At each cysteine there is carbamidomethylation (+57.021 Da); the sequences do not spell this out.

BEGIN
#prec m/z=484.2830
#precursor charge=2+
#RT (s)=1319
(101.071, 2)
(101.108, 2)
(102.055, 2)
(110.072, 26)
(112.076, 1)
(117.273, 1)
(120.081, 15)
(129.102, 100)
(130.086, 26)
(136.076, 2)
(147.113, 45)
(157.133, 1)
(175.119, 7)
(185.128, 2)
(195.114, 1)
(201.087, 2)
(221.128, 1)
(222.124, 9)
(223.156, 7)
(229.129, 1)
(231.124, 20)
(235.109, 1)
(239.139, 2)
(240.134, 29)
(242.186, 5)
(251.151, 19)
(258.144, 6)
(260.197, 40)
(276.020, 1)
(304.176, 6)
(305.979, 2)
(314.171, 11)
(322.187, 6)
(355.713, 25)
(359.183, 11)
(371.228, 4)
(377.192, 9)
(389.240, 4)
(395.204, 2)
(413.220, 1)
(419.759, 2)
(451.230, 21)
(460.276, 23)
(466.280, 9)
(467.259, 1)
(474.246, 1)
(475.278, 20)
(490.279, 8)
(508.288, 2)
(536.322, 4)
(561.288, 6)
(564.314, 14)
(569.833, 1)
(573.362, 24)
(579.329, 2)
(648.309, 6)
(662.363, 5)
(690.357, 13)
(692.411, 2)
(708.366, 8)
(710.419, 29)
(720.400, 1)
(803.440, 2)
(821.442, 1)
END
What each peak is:
| m/z | ion |
|---|---|
| 101.108 | K immonium |
| 102.055 | a1 |
| 110.072 | H immonium |
| 129.102 | y1-H2O |
| 130.086 | y1-NH3 |
| 147.113 | y1 |
| 157.133 | internal-LA-CO |
| 185.128 | internal-LA |
| 201.087 | internal-AE |
| 223.156 | internal-HL-CO |
| 240.134 | b2-H2O |
| 242.186 | y2-H2O |
| 251.151 | internal-HL |
| 258.144 | b2 |
| 260.197 | y2 |
| 314.171 | internal-LAE |
| 322.187 | internal-HLA |
| 355.713 | y6 2+ |
| 371.228 | y3-H2O |
| 377.192 | b3-H2O |
| 389.240 | y3 |
| 395.204 | b3 |
| 419.759 | y7 2+ |
| 451.230 | internal-HLAE |
| 460.276 | y4 |
| 475.278 | precursor-H2O 2+ |
| 490.279 | b4-H2O |
| 508.288 | b4 |
| 573.362 | y5 |
| 579.329 | b5 |
| 690.357 | b6-H2O |
| 692.411 | y6-H2O |
| 708.366 | b6 |
| 710.419 | y6 |
| 803.440 | b7-H2O |
Sequence: EKHLAEIK (0.99)
Formula: C43H74N12O13; Explained intensity: 80%; Protein match: Tumor protein D52 (TPD52, P55327); Protein's organism: Homo sapiens; Precursor neutral mass: 966.551 Da

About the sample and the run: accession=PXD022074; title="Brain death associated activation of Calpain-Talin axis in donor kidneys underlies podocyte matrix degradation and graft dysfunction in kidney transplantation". Sample from Homo sapiens. Sample conditions: run type: fraction series; material: kidney cortex biopsy, pooled; fraction: gel slice 19. Proteolytic enzyme: trypsin. Analysis was carried out on Q Exactive HF.